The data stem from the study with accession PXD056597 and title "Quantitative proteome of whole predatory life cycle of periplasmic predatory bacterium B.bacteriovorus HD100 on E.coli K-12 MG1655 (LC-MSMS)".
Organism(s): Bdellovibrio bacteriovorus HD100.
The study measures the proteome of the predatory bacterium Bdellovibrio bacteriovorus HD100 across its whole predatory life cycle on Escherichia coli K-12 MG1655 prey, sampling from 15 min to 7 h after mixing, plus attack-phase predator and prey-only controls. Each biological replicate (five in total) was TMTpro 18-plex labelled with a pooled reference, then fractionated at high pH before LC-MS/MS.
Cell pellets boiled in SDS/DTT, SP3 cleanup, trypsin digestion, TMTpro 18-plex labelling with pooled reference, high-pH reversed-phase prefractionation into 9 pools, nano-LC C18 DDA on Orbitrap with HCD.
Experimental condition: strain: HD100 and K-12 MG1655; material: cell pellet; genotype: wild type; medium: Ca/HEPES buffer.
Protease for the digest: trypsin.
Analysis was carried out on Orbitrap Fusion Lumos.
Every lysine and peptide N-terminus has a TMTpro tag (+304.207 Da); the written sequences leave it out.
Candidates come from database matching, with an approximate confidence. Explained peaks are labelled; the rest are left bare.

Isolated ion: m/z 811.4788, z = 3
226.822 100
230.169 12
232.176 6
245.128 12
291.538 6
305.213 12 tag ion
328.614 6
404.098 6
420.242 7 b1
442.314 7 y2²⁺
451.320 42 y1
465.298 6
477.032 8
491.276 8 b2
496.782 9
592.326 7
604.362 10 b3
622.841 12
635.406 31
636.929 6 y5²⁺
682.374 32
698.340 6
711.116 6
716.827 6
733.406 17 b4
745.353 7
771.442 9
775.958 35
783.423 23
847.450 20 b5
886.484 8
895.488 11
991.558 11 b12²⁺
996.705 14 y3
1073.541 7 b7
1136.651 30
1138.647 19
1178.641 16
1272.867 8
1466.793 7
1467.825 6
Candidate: DALENPESYILKK, probability 99%
Chemical formula: C92[13C]21H185N19[15N]6O32
Precursor error: +0.1 ppm
Cleavages seen: 10 of 12
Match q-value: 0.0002
Order taken from the database: P6-E7, Y9-I10